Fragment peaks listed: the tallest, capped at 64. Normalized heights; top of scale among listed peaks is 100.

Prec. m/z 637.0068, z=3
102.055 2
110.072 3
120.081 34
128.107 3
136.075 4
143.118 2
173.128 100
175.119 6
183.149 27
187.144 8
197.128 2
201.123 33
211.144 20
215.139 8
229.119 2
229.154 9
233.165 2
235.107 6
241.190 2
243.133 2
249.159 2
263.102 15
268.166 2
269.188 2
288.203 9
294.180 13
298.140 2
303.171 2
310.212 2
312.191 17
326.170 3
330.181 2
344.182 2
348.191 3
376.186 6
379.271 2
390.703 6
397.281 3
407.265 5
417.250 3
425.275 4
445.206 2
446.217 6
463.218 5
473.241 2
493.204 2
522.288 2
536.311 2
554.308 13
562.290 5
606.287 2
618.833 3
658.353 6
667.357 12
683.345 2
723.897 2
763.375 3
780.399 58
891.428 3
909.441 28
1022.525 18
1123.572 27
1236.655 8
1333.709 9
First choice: SLFDLPLTIEPEHELR [very high]
Modified residues: none; Elemental formula: C87H137N21O27; Explained intensity: 92%; Bonds covered: 13 of 15; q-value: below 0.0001; Protein match: LD30122p (Vap33, Q9W4N8); Organism: Drosophila melanogaster; Neutral mass: 1907.999 Da; Order taken from the database: S1-L2, H13-E14
Annotation:
mz,ion
102.055,E immonium
110.072,H immonium
120.081,F immonium
173.128,a2
175.119,y1
183.149,internal LP-CO
187.144,internal LT-CO
197.128,internal LT-H2O
201.123,b2
211.144,internal LP
215.139,internal LT
229.119,internal DL
235.107,internal FD-CO
243.133,internal IE
263.102,internal FD
288.203,y2
294.180,internal PLT-H2O
312.191,internal PLT
326.170,internal DLP
330.181,b3-H2O
344.182,internal TIE
348.191,b3
376.186,internal LFD
390.703,y6++
425.275,internal LPLT
445.206,b4-H2O
446.217,y7-H2O++
463.218,b4
473.241,internal FDLP
493.204,internal EPEH
554.308,y4
562.290,y9++
606.287,internal PEHEL
618.833,y10++
658.353,y11-H2O++
667.357,y11++
683.345,y5
723.897,y12++
763.375,y6-NH3
780.399,y6
891.428,y7-H2O
909.441,y7
1022.525,y8
1123.572,y9
1236.655,y10
1333.709,y11

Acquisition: The sample comes from Drosophila melanogaster. Digestion of the proteins employed trypsin. The instrument in this experiment was Q Exactive; ions were fragmented by HCD.